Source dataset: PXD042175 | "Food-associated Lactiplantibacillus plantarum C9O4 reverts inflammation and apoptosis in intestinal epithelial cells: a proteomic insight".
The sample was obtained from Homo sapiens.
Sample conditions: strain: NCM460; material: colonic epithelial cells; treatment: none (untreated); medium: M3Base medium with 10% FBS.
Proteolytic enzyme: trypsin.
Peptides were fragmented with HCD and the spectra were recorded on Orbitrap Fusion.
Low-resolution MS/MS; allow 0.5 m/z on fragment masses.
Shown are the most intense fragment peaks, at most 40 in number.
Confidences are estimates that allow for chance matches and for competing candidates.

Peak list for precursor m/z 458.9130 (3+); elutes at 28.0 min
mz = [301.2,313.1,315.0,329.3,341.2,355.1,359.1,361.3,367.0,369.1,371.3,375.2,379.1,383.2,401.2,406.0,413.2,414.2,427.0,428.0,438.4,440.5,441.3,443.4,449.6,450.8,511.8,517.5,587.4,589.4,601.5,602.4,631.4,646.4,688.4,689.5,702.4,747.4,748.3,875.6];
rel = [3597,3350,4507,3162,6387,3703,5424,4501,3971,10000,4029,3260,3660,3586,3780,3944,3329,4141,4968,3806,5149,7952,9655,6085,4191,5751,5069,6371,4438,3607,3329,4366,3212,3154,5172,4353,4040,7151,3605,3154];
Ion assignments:
- 747.4: y7
- 517.5: y5
- 438.4: y8++
- 315.0: b6++
- 748.3: y7 isotope
- 646.4: y6
- 875.6: y8
Peptide: DGDVIKTEGATLR [probable]
Chemical formula: C57H99N17O22
Theoretical neutral mass: 1373.7151 Da
Mass error: +1.5 ppm
Cleavages seen: 4 of 12
From protein: Endoribonuclease LACTB2 (LACTB2, Q53H82)
Location: 126-138